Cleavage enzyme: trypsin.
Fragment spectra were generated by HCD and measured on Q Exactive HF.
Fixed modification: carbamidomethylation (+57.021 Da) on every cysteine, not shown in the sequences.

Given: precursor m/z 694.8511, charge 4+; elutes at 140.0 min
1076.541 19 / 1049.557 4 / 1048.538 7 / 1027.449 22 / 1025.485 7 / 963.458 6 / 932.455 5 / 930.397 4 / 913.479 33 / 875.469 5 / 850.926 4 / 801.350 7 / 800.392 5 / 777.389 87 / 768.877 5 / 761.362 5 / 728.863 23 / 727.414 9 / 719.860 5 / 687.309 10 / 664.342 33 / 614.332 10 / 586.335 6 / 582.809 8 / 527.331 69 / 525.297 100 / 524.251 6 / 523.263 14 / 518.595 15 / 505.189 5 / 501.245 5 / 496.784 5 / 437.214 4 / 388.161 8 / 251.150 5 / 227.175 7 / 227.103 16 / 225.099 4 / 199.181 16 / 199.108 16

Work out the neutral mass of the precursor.
Subtract 1.00728 from the m/z and multiply the result by 4: 2775.375 Da.

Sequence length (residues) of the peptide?
24 residues.

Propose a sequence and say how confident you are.
1) ILYSHLADYFPEYDGPPRDPIAAR	99%

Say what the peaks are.
y5 at 527.33 | y9²⁺ at 496.78 | y10²⁺ at 525.30 | y11²⁺ at 582.81 | y12²⁺ at 664.34 | y13²⁺ at 728.86 | y14²⁺ at 777.39 | y14³⁺ at 518.60 | y15²⁺ at 850.93 | y16²⁺ at 932.46 | y18²⁺ at 1025.49 | b2 at 227.18 | b5 at 614.33 | b6 at 727.41 | b8 at 913.48 | b9 at 1076.54 | y13-H2O²⁺ at 719.86 | y14-NH3²⁺ at 768.88 | a2 at 199.18 | a5 at 586.34 | PE-CO internal at 199.11 | SH internal at 225.10 | PE internal at 227.10 | HL internal at 251.15 | YSH internal at 388.16 | HLAD internal at 437.21 | LYSH internal at 501.25